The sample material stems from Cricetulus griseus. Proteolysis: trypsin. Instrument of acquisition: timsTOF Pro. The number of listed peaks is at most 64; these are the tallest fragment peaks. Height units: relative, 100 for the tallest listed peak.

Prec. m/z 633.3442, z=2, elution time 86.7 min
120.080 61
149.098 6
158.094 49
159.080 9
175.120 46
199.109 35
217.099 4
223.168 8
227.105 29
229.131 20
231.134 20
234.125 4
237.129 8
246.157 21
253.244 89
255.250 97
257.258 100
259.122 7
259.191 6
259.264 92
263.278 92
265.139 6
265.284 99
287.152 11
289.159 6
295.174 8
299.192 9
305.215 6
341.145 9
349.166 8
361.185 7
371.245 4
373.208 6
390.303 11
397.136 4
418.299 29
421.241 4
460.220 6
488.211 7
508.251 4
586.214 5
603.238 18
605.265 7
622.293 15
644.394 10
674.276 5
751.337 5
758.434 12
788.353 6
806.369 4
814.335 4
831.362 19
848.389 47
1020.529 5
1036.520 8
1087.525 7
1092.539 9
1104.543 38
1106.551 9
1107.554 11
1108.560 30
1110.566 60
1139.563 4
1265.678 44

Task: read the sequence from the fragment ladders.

Neutral precursor mass: 1264.674 Da, from m/z 633.3442 at charge 2+.

The y series is read from the C-terminus and starts from water plus a proton (19.018):
y1 175.120: +156.102 = R
y2 246.157: +71.037 = A
y3 361.185: +115.028 = D
y4 508.251: +147.066 = F
y5 622.293: +114.042 = N
y6 751.337: +129.044 = E
y7 848.389: +97.052 = P
Mass difference, last y ion to MH+: 417.29 = L/I with the terminal +304.21

b ions read from the N-terminal end; the starting point is a proton (1.007):
b1 418.299: +417.292 = L/I with the terminal +304.21
b3 644.394: +226.095 = possibly E + P
b4 758.434: +114.040 = N
b6 1020.529: +262.095 = possibly D + F, or M + M
Interval from the last b ion to the full peptide (MH+ less H2O): 227.14 = possibly A + R, or L/I + N, or Q + V

For the matched peptide, (tmtpro)-LPENFDAR, the calculated mass is 1264.674 Da. Caveat: nothing in these steps tells L from I.

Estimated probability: 0.99
What each peak is: imm. F (120.080) | y1-NH3 (158.094) | y1 (175.120) | y2-NH3 (229.131) | y2 (246.157) | whole tag (305.215) | internal-PEN (341.145) | y3 (361.185) | a1 (390.303) | b1 (418.299) | internal-PENF (488.211) | y4 (508.251) | internal-PENFD (603.238) | y5-NH3 (605.265) | y5 (622.293) | b3 (644.394) | internal-PENFDA (674.276) | y6 (751.337) | b4 (758.434) | y7-NH3 (831.362) | y7 (848.389) | b6 (1020.529) | precursor (1265.678)